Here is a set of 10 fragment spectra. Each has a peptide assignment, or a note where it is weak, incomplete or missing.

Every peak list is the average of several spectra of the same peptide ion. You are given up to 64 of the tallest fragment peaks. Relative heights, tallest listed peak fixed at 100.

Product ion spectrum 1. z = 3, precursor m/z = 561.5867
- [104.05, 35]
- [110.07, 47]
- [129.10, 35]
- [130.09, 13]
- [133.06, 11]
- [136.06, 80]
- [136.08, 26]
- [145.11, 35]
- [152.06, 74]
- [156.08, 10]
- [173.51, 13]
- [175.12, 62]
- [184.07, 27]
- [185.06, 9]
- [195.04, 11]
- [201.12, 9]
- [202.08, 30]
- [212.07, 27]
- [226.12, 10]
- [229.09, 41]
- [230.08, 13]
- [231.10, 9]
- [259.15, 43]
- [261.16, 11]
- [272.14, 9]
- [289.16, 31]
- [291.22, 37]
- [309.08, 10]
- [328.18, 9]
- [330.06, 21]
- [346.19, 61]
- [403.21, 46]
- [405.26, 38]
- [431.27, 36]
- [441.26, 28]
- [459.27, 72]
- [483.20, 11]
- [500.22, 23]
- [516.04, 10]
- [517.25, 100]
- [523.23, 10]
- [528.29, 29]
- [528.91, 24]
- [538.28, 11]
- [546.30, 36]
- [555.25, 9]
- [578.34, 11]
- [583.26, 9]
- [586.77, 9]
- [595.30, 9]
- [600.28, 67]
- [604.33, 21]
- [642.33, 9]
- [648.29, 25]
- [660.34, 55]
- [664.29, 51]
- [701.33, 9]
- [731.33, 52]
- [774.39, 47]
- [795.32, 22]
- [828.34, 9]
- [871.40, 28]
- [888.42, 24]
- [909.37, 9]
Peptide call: (itraq4)-NSISNNNM(ox)MNNNR
Match confidence: tentative
Alternatives: (itraq4)-NSISNNNMM(ox)NNNR [speculative]
The doubt is over which residue is modified.
Assigned peaks (best match):
mz,ion
175.12,y1 +R
289.16,y2 +N
403.21,y3 +N
517.25,y4 +N
648.29,y5 +M
795.32,y6 +M(ox)
909.37,y7 +N
259.15,b1 +(itraq4)-N
346.19,b2 +S
459.27,b3 +I
546.30,b4 +S
660.34,b5 +N
774.39,b6 +N
272.14,y2-NH3
500.22,y4-NH3
731.33,y6-CH4SO
328.18,b2-H2O
441.26,b3-H2O
528.29,b4-H2O
642.33,b5-H2O
871.40,b7-NH3
431.27,a3
184.07,int. SN-H2O
201.12,int. SI
202.08,int. SN
229.09,int. NN
104.05,imm. M
145.11,whole tag

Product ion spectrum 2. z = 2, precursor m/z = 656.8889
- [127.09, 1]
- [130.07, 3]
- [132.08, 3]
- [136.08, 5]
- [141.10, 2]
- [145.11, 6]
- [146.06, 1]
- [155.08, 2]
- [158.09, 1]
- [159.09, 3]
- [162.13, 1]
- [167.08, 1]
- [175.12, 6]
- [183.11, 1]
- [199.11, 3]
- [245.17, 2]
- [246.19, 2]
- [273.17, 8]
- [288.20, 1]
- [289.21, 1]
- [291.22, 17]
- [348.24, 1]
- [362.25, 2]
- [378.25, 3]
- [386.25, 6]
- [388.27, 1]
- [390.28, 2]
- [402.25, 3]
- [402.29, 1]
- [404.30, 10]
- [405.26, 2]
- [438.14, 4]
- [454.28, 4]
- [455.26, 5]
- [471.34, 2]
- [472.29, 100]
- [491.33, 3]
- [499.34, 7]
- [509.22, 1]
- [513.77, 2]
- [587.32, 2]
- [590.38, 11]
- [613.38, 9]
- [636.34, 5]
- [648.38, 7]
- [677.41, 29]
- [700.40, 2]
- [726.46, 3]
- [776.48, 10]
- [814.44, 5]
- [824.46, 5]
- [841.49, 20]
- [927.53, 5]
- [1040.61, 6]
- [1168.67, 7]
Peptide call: (itraq4)-QLLNLDPSIR
Match confidence: firm
Assigned peaks:
mz,ion
175.12,y1 +R
288.20,y2 +I
472.29,y4 +PS
587.32,y5 +D
700.40,y6 +L
814.44,y7 +N
927.53,y8 +L
1040.61,y9 +L
273.17,b1 +(itraq4)-Q
386.25,b2 +L
499.34,b3 +L
613.38,b4 +N
726.46,b5 +L
841.49,b6 +D
158.09,y1-NH3
454.28,y4-H2O
455.26,y4-NH3
824.46,b6-NH3
245.17,a1
471.34,a3
145.11,whole tag

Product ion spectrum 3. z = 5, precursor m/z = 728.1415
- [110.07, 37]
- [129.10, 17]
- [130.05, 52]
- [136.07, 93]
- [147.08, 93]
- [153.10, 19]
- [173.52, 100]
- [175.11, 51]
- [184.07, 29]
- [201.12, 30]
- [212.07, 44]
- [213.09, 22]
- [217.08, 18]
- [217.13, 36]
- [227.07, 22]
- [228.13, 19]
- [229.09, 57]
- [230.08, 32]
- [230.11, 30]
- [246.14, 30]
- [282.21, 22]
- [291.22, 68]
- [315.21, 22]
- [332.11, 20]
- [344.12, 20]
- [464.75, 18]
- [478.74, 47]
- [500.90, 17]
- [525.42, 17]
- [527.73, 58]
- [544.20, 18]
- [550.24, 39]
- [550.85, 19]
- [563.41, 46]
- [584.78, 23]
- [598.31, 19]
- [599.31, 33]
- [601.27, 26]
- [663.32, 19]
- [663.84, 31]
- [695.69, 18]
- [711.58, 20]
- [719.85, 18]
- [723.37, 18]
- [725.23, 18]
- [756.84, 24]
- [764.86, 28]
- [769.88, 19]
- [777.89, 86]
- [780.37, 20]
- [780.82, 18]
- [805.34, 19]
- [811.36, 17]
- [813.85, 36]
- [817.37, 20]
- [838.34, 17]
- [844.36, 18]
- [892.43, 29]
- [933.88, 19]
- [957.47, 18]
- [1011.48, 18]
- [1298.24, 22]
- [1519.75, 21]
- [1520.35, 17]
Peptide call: (itraq4)-RINS(ph)MNNLQSEDLNNDPMNQQDYDK(itraq4)K(itraq4)
Match confidence: good
Assigned peaks:
mz,ion
291.22,y1 +K(itraq4)
563.41,y2 +K(itraq4)
282.21,y2++
663.84,y8++
777.89,y10++ +PM
892.43,y12++ +ND
527.73,b7++
813.85,b12++
598.31,y7-NH3++
478.74,b7-H3PO4++
599.31,b9-H3PO4++
764.86,b12-H3PO4++
805.34,b12-NH3++
332.11,int. SED
344.12,int. NND
136.07,imm. Y

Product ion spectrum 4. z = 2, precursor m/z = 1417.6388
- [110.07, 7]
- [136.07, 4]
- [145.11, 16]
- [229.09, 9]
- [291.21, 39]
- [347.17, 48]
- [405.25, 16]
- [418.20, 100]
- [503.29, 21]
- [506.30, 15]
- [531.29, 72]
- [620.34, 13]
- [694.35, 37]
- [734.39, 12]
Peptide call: (itraq4)-SDAIYIDDNESNNNNNYNNTNK(itraq4)
Match confidence: good
Assigned peaks:
mz,ion
291.21,y1 +K(itraq4)
405.25,y2 +N
506.30,y3 +T
620.34,y4 +N
734.39,y5 +N
347.17,b2 +(itraq4)-SD
418.20,b3 +A
531.29,b4 +I
694.35,b5 +Y
503.29,a4
229.09,int. NN
136.07,imm. Y
145.11,whole tag

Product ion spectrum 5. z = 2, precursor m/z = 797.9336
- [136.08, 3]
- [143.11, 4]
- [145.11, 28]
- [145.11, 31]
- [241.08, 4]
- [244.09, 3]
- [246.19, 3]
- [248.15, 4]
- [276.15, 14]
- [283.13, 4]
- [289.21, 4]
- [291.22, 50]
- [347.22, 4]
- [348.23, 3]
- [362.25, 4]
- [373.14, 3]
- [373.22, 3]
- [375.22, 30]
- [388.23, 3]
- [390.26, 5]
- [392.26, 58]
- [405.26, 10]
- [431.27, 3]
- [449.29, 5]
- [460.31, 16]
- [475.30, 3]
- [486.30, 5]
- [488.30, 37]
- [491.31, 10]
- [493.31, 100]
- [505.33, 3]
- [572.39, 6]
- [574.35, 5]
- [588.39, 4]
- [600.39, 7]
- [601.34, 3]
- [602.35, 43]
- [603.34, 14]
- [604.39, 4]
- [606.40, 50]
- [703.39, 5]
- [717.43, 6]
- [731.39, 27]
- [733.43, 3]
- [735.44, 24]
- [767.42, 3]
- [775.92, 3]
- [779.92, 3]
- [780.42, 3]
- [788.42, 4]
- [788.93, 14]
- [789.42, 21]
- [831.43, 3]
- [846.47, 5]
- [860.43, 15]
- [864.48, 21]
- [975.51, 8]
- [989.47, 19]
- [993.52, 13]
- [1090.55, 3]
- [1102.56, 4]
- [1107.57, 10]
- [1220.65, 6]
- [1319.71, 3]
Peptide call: (itraq4)-MVLNEEEITTK(itraq4)
Match confidence: firm
Protein match: Merozoite surface protein 1 (MSP1, Q8I0U8)
Protein positions: 51-61
Assigned peaks:
mz,ion
291.22,y1 +K(itraq4)
392.26,y2 +T
493.31,y3 +T
606.40,y4 +I
735.44,y5 +E
864.48,y6 +E
993.52,y7 +E
1107.57,y8 +N
1220.65,y9 +L
1319.71,y10 +V
276.15,b1 +(itraq4)-M
375.22,b2 +V
488.30,b3 +L
602.35,b4 +N
731.39,b5 +E
860.43,b6 +E
989.47,b7 +E
1102.56,b8 +I
475.30,y3-H2O
588.39,y4-H2O
717.43,y5-H2O
846.47,y6-H2O
975.51,y7-H2O
1090.55,y8-NH3
248.15,a1
347.22,a2
460.31,a3
574.35,a4
703.39,a5
788.93,prec-H2O++
789.42,prec-NH3++
244.09,int. NE
373.14,int. NEE
145.11,whole tag

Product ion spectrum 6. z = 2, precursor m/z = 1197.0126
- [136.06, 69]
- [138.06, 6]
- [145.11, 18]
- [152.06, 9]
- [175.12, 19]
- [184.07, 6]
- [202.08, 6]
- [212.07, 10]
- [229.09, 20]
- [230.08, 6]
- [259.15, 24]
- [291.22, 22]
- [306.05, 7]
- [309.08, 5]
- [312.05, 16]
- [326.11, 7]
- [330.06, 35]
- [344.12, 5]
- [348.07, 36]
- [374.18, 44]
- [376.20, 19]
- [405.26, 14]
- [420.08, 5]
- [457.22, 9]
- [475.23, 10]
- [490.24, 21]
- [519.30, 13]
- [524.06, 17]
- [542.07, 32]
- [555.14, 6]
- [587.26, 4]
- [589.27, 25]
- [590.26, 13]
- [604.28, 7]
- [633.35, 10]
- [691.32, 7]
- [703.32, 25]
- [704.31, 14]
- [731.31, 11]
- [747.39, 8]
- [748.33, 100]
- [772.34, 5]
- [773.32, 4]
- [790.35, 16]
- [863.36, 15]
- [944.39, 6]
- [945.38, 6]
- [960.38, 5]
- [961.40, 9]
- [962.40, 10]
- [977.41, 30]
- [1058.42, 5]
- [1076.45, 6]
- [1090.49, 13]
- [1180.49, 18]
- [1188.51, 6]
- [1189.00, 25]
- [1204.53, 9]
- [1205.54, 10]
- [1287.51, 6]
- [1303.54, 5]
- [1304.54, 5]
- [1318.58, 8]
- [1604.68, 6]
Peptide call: (itraq4)-NDTNNSGNNNNINDGSNNSNR
Match confidence: firm
Assigned peaks:
mz,ion
175.12,y1 +R
376.20,y3 +SN
490.24,y4 +N
604.28,y5 +N
691.32,y6 +S
748.33,y7 +G
863.36,y8 +D
977.41,y9 +N
1090.49,y10 +I
1204.53,y11 +N
1318.58,y12 +N
259.15,b1 +(itraq4)-N
374.18,b2 +D
475.23,b3 +T
589.27,b4 +N
703.32,b5 +N
790.35,b6 +S
1303.54,b11
587.26,y5-NH3
731.31,y7-NH3
960.38,y9-NH3
457.22,b3-H2O
772.34,b6-H2O
773.32,b6-NH3
944.39,b8-NH3
1058.42,b9-NH3
1188.51,prec-NH3++
184.07,int. NS-H2O
202.08,int. NS
229.09,int. NN
230.08,int. ND
145.11,whole tag
704.31,b5 iso1
945.38,b8-NH3 iso1
1205.54,y11 iso1
1304.54,b11 iso1

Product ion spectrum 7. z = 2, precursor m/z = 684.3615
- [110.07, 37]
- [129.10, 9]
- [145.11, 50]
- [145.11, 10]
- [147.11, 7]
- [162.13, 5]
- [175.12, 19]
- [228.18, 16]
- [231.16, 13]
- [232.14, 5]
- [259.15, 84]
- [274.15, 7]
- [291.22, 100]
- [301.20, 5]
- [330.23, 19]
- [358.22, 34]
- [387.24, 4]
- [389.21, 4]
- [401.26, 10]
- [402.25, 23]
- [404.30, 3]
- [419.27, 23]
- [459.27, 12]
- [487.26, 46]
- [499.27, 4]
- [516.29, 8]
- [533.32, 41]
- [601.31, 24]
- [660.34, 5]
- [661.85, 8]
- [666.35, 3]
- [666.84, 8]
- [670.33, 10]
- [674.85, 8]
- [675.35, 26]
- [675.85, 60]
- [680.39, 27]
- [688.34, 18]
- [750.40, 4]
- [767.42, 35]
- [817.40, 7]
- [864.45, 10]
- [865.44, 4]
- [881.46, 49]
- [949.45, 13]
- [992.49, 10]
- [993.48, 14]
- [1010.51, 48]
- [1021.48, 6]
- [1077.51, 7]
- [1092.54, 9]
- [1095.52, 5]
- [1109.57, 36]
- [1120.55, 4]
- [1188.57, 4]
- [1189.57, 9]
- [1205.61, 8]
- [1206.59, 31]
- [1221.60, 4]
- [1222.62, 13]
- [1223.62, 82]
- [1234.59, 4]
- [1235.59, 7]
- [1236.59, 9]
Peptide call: (itraq4)-NVENSFNQK(itraq4)
Match confidence: firm
Assigned peaks:
mz,ion
291.22,y1 +K(itraq4)
419.27,y2 +Q
533.32,y3 +N
680.39,y4 +F
767.42,y5 +S
881.46,y6 +N
1010.51,y7 +E
1109.57,y8 +V
259.15,b1 +(itraq4)-N
358.22,b2 +V
487.26,b3 +E
601.31,b4 +N
688.34,b5 +S
949.45,b7 +FN
1077.51,b8 +Q
401.26,y2-H2O
402.25,y2-NH3
516.29,y3-NH3
750.40,y5-NH3
992.49,y7-H2O
993.48,y7-NH3
1092.54,y8-NH3
670.33,b5-H2O
817.40,b6-H2O
231.16,a1
330.23,a2
459.27,a3
660.34,a5
675.35,prec-H2O++
675.85,prec-NH3++
145.11,whole tag

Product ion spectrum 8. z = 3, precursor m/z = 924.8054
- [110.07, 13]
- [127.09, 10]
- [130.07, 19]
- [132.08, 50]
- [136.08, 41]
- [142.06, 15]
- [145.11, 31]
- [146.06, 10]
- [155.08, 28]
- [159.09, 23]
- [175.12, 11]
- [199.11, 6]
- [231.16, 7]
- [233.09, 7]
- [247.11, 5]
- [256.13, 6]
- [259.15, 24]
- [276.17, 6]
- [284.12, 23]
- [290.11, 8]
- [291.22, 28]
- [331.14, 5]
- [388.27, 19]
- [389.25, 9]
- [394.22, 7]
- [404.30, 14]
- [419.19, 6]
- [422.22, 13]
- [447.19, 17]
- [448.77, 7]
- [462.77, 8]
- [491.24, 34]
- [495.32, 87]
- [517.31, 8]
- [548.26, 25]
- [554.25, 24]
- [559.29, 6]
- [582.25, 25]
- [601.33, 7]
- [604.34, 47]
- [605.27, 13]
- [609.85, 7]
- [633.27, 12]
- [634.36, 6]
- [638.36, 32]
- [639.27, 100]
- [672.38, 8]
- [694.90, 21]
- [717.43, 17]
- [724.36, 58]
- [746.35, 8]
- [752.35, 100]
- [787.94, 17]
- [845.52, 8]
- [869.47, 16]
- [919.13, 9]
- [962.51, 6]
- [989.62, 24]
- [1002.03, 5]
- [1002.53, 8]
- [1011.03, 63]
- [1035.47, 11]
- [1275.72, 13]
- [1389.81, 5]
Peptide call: (itraq4)-NYC(cam)GLPGEYWLGNDK(itraq4)ISQLTR
Match confidence: firm
Assigned peaks:
mz,ion
175.12,y1 +R
276.17,y2 +T
389.25,y3 +L
517.31,y4 +Q
604.34,y5 +S
717.43,y6 +I
989.62,y7 +K(itraq4)
495.32,y7++
609.85,y9++ +ND
1275.72,y10 +G
638.36,y10++
694.90,y11++ +L
787.94,y12++ +W
869.47,y13++ +Y
962.51,y15++ +GE
1011.03,y16++ +P
259.15,b1 +(itraq4)-N
422.22,b2 +Y
582.25,b3 +C(cam)
639.27,b4 +G
752.35,b5 +L
1035.47,b8 +PGE
601.33,y9-NH3++
1002.03,y16-H2O++
1002.53,y16-NH3++
231.16,a1
394.22,a2
554.25,a3
724.36,a5
919.13,prec-NH3+++
127.09,int. PG-CO
155.08,int. PG
284.12,int. PGE
331.14,int. C(cam)GL
447.19,int. PGEY
559.29,int. GNDK(itraq4)
633.27,int. PGEYW
746.35,int. PGEYWL
136.08,imm. Y
159.09,imm. W
145.11,whole tag

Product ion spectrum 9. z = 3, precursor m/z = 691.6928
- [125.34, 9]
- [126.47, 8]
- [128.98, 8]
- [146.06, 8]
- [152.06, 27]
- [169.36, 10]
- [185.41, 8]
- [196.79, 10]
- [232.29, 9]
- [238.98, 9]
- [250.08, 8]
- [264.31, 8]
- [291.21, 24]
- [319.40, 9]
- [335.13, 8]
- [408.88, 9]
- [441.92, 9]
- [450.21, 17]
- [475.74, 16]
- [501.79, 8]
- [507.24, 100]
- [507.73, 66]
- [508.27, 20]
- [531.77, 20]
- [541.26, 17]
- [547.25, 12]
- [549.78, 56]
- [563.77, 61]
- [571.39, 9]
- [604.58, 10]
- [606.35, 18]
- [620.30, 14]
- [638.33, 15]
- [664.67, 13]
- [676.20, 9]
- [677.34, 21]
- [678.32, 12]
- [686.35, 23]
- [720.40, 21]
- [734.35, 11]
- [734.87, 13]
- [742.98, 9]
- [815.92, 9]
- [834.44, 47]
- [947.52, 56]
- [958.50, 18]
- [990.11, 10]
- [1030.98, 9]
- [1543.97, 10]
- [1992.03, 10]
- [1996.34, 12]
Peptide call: (itraq4)-NELHM(ox)NNILNNVSEK(itraq4)
Match confidence: firm
Assigned peaks:
mz,ion
291.21,y1 +K(itraq4)
606.35,y4 +VSE
720.40,y5 +N
834.44,y6 +N
947.52,y7 +L
638.33,b4
450.21,b6++ +M(ox)N
507.24,b7++ +N
563.77,b8++ +I
620.30,b9++ +L
677.34,b10++ +N
734.35,b11++ +N

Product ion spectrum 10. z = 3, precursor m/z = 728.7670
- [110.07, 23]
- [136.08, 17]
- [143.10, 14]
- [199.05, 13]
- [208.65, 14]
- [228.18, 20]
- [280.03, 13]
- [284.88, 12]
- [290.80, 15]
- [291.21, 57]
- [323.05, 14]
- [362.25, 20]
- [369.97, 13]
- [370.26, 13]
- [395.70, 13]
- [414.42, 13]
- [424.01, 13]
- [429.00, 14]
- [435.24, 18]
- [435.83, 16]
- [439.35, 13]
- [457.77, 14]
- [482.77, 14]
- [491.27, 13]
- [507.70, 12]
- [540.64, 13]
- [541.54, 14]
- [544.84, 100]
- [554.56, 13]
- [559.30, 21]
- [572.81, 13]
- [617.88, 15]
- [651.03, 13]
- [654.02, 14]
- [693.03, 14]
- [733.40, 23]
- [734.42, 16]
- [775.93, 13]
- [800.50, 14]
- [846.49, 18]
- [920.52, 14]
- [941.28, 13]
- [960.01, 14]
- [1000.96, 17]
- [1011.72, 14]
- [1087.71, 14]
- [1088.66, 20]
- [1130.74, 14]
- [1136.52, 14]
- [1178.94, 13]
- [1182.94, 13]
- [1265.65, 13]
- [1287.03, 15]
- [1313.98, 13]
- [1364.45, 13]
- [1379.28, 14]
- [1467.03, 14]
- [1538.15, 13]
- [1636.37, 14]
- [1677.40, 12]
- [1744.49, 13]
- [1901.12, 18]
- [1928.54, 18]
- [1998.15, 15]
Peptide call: (itraq4)-QFALEILHPNK(itraq4)GSVAK(itraq4)
Match confidence: good
Assigned peaks:
mz,ion
291.21,y1 +K(itraq4)
362.25,y2 +A
1088.66,y8
544.84,y8++
491.27,b3 +(itraq4)-QFA
733.40,b5 +LE
846.49,b6 +I
110.07,imm. H

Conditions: The sample originates from Plasmodium falciparum. The fragments were produced by HCD.